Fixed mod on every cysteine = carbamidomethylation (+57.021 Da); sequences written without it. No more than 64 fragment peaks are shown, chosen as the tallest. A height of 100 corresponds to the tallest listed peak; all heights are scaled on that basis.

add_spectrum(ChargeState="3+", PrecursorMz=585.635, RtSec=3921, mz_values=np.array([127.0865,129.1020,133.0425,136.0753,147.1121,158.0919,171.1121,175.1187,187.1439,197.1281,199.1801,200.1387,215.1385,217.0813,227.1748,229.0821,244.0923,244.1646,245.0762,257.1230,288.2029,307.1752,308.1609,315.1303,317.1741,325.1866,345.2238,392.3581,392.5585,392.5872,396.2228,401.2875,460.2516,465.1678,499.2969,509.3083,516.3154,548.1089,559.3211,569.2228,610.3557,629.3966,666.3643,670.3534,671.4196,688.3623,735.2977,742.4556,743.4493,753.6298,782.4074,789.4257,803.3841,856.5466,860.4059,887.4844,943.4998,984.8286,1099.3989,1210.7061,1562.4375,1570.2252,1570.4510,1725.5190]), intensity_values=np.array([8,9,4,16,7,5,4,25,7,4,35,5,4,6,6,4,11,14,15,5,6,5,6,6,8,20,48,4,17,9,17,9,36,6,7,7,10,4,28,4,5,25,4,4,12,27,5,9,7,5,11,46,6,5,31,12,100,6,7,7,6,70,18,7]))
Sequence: NPIALTGDLGDEVDGLR
Chance of being right: 0.99
Could also be: none close
Mods: none
Elemental formula: C74H123N21O28
Monoisotopic mass: 1753.8846 Da
Intensity explained: 32%
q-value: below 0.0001
Protein match: CLASP_N domain-containing protein (A0A3Q0KPP7)
Position in protein: 110-126
Identified fragments:
y1 175.12
y2 288.20
y3 345.22
y4 460.25
y5 559.32
y6 688.36
y7 803.38
y8 860.41
b3 325.19
b4 396.22
b5 509.31
b6 610.36
b8 782.41
y1-NH3 158.09
y6-H2O 670.35
b3-H2O 307.18
b3-NH3 308.16
Another precursor seems to contribute: LLGPCLDILR (2+, m/z 585.34): b2 227.17, y3 401.29, y4 516.32, y5 629.40, y6 789.43, y8 943.50

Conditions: Organism: Schistosoma mansoni. Recorded for this sample: material: esophageal fragment of adult worm; time: adult, 45 days after mouse infection. Digested with trypsin. Instrument: Q Exactive HF.